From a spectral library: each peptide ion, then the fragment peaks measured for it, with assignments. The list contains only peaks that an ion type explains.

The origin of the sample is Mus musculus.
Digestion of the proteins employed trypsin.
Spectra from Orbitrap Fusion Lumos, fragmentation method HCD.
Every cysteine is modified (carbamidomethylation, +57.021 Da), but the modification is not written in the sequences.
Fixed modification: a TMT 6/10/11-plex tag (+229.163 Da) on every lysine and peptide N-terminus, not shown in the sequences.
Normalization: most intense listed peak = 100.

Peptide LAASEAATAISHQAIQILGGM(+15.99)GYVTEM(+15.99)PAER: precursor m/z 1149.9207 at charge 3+
175.12|15% = y1
197.10|10% = int SH-CO
225.10|16% = int SH
230.17|25% = whole tag
266.12|17% = int HQ
315.26|11% = a1
343.25|21% = b1
353.16|16% = int SHQ
414.29|23% = b2
424.19|11% = int SHQA
455.23|8% = y4-NH3
472.25|25% = y4
485.33|19% = b3
555.29|25% = y5-CH4SO
572.36|14% = b4
667.87|24% = b12-H2O^2
676.87|16% = b12^2
701.40|47% = b5
731.90|11% = b13-H2O^2
740.90|100% = b13^2
767.42|9% = b14-H2O^2
772.44|50% = b6
776.42|98% = b14^2
785.38|16% = y7-CH4SO
832.96|38% = b15^2
843.48|57% = b7
884.45|10% = y8-CH4SO
888.48|9% = b16-NH3^2
896.99|36% = b16^2
926.51|23% = b8-H2O
944.53|54% = b8
953.53|11% = b17^2
997.55|47% = b9-H2O
1015.56|63% = b9
1104.53|22% = y10-CH4SO
1128.65|68% = b10
1197.67|35% = b11-H2O
1215.68|57% = b11
1308.59|9% = y12-CH4SO
1365.61|28% = y13-CH4SO
1478.69|23% = y14-CH4SO
1591.78|9% = y15-CH4SO
1719.84|9% = y16-CH4SO
Confidence: 0.99

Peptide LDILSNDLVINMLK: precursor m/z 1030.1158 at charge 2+
230.17|100% = whole tag
315.26|13% = a1
343.25|14% = b1
376.28|32% = y1
458.28|97% = b2
489.36|19% = y2
543.37|8% = a3
571.37|37% = b3
620.40|13% = y3
684.45|31% = b4
734.44|27% = y4
771.48|11% = b5
847.53|23% = y5
946.60|12% = y6
1000.55|71% = b7
1059.68|13% = y7
1113.64|41% = b8
1212.70|31% = b9
1325.79|7% = b10
1375.78|12% = y10
1439.83|12% = b11
1488.87|9% = y11
Confidence: 0.99

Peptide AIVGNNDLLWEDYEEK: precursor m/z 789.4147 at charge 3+
136.08|9% = imm. Y
159.09|41% = imm. W
230.08|4% = int ND
230.17|26% = whole tag
272.18|4% = int LW-CO
273.21|5% = a1
300.17|4% = int LW
301.21|16% = b1
316.13|3% = int WE
344.12|2% = int NND
376.28|36% = y1
386.30|7% = a2
401.14|4% = int GNND
414.29|38% = b2
431.16|5% = int WED
485.36|3% = a3
487.31|5% = y2-H2O
505.32|35% = y2
513.36|44% = b3
570.38|16% = b4
616.35|5% = y3-H2O
634.36|30% = y3
656.43|3% = a5
684.42|18% = b5
797.42|27% = y4
798.47|4% = b6
894.44|3% = y5-H2O
896.47|6% = b7-NH3
912.45|31% = y5
913.49|100% = b7
998.58|6% = a8
1009.56|4% = b8-NH3
1023.48|9% = y6-H2O
1026.58|43% = b8
1041.49|25% = y6
1111.67|5% = a9
1122.64|3% = b9-NH3
1123.64|3% = b9-NH3 13C
1139.66|22% = b9
1227.57|15% = y7
1228.58|15% = y7 13C
1340.66|4% = y8
1341.66|6% = y8 13C
Confidence: 0.99